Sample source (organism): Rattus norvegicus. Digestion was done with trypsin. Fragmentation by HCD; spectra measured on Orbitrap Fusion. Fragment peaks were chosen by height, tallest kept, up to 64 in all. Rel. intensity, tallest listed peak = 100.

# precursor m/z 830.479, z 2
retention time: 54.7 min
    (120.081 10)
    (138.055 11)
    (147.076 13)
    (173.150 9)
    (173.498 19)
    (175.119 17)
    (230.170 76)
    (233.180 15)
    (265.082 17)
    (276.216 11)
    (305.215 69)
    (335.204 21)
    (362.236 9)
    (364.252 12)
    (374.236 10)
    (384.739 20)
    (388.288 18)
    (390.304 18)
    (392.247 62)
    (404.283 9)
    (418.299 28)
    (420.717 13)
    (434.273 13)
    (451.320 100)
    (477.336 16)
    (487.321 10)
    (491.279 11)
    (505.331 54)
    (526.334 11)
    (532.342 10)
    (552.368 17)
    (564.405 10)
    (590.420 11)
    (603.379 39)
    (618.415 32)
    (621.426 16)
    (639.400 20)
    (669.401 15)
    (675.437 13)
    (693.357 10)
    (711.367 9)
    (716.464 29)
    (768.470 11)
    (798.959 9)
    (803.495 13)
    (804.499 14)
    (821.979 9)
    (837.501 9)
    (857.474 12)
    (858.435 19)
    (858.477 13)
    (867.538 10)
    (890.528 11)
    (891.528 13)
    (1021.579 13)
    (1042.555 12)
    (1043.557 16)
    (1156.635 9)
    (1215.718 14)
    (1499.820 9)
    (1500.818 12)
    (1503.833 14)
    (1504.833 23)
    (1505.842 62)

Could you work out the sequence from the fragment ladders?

Precursor m/z = 830.479, charge = 2+, neutral mass = 1658.943 Da.

Here is the y series, read from the C-terminus and starting from water plus a proton (19.018):
y1 451.320: +432.302 = K(+304.21)
y2 552.368: +101.048 = T
y3 639.400: +87.032 = S
y5 857.474: +218.074 = possibly A + M(+15.99), or M + S (order not shown)
y7 1042.555: +185.081 = possibly A + N, or G + Q (order not shown)
Delta (MH+ - last y): 617.40 = a stretch that the mass alone does not identify

Take a proton (1.007) as the start and read the b series from the N-terminus:
b1 392.247: +391.240 = S with the terminal +304.21
b2 505.331: +113.084 = L/I
b3 618.415: +113.084 = L/I
b4 675.437: +57.022 = G
b5 803.495: +128.058 = Q
b6 890.528: +87.033 = S

b 890.528 plus y 639.400 differs from the neutral mass plus two protons by 131.03 = M

For the matched peptide, [TMTpro]-SLLGQSMSTK[TMTpro], the calculated mass is 1658.952 Da. The masses do not tell L from I, so that choice is not read from the ladders.

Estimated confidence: very strong
Assignments: y1 (451.320); cleaved tag (305.215); b1 (392.247); b2 (505.331); b3 (618.415); y3 (639.400); y2 (552.368); a2 (477.336); y7+i (1043.557); b5 (803.495); b4 (675.437); y5+i (858.477); a1 (364.252); y7 (1042.555); y5 (857.474); a3 (590.420); b6 (890.528); b2-18 (487.321)